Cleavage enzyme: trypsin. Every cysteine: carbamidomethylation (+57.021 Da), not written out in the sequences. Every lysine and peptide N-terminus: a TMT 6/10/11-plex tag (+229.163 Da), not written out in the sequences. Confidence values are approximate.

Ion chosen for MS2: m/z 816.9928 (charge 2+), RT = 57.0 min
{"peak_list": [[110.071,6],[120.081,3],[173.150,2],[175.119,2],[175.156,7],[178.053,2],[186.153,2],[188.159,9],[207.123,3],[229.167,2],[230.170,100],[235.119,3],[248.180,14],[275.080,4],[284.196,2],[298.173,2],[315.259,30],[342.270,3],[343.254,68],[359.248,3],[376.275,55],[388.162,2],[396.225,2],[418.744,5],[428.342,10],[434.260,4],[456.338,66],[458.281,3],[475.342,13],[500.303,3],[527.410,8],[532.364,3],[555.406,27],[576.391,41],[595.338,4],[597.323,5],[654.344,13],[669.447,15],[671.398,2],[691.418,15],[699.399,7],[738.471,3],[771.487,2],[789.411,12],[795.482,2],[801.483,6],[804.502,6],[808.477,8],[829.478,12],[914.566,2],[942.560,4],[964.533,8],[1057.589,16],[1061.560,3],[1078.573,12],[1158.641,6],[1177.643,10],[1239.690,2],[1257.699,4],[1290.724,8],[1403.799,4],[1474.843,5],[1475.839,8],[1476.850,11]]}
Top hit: LLVNCIDTVK
Match probability: 0.99
Bond coverage: 9 of 9
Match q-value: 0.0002
Fragment annotation: 230.170 = tag ion, 343.254 = b1, 456.338 = b2, 376.275 = y1, 576.391 = y3, 315.259 = a1, 555.406 = b3, 1057.589 = b7, 691.418 = y4, 669.447 = b4, 475.342 = y2, 829.478 = b5, 1078.573 = y7, 1177.643 = y8, 428.342 = a2, 808.477 = precursor-NH3²⁺, 527.410 = a3, 964.533 = y6, 1290.724 = y9, 1158.641 = b8, 801.483 = a5, 804.502 = y5, 275.080 = NC internal, 942.560 = b6, 1257.699 = b9, 359.248 = y1-NH3, 1239.690 = b9-H2O, 388.162 = NCI internal, 914.566 = a6